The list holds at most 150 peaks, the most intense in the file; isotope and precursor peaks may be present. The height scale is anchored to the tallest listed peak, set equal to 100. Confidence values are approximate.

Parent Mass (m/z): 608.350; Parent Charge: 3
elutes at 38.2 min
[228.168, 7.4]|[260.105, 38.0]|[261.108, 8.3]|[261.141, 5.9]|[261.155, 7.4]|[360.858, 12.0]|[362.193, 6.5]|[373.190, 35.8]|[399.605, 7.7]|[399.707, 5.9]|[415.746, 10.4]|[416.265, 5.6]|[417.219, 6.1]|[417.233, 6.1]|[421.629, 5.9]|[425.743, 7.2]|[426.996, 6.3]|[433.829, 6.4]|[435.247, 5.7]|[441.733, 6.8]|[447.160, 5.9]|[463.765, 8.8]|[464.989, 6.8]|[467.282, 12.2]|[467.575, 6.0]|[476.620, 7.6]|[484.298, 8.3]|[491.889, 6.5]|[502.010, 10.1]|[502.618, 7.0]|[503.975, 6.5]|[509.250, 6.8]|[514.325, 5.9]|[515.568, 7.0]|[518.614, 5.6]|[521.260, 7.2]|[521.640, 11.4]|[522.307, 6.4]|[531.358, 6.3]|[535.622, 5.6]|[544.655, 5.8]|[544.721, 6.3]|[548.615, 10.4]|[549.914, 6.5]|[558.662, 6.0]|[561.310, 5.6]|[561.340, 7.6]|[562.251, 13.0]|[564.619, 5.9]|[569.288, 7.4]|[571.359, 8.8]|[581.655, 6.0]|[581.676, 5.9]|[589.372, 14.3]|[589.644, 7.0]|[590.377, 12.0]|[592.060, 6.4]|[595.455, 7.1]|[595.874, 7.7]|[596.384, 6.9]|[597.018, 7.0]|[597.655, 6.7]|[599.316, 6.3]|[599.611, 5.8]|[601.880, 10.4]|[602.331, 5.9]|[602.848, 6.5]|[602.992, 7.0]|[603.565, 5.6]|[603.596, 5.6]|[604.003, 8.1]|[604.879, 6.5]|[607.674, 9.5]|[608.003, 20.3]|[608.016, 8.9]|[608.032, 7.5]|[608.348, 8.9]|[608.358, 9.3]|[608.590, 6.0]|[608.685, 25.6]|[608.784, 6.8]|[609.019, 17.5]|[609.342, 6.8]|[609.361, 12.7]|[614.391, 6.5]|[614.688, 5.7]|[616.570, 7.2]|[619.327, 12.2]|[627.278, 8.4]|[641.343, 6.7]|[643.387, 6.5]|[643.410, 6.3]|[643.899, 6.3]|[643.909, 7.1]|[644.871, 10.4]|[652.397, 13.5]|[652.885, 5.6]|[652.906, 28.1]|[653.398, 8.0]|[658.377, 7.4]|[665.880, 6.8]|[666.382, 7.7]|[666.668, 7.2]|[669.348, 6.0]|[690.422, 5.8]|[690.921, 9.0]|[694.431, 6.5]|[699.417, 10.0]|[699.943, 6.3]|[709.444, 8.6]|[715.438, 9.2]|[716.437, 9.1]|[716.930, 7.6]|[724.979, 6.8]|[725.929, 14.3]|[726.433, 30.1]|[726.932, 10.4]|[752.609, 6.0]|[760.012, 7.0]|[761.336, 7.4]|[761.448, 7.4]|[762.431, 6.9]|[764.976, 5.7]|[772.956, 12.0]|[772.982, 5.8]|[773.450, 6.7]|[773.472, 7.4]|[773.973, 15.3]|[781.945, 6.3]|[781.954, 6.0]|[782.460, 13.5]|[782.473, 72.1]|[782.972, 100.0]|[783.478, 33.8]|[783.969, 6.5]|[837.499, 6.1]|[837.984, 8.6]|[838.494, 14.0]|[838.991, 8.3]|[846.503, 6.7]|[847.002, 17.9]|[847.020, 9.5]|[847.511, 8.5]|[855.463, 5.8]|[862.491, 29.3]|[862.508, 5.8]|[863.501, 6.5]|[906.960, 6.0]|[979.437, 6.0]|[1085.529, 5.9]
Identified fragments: [(261.141, "y2"), (362.193, "y3"), (761.448, "y7"), (862.491, "y8"), (652.397, "y12^2"), (725.929, "y13^2"), (782.473, "y14^2"), (846.503, "y15^2"), (260.105, "b2"), (373.190, "b3"), (619.327, "b5"), (781.954, "b14^2"), (838.494, "b15^2"), (643.387, "y12-H2O^2"), (716.930, "y13-H2O^2"), (773.472, "y14-H2O^2"), (837.499, "y15-H2O^2"), (837.984, "y15-NH3^2"), (665.880, "b12-H2O^2"), (666.382, "b12-NH3^2"), (772.956, "b14-H2O^2"), (608.348, "parent^3"), (261.108, "b2 iso1"), (782.972, "y14^2 iso1"), (783.478, "y14^2 iso2"), (838.991, "b15^2 iso1"), (863.501, "y8 iso1")]
Possible identities:
1. MQIFVKTLTGKTITLE 99%
Modifications: none
Chemical formula: C83H143N19O24S
Share of listed intensity explained: 33%

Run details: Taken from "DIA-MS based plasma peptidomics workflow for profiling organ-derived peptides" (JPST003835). The sample was obtained from Mus musculus. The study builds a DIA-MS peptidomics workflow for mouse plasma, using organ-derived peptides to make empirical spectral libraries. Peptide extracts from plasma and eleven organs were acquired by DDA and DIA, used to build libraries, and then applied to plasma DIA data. Sample details: material: pancreas; extract: endogenous peptide extract. Data were acquired on peptides that had not been treated with a protease. The peptides were measured on timsTOF HT.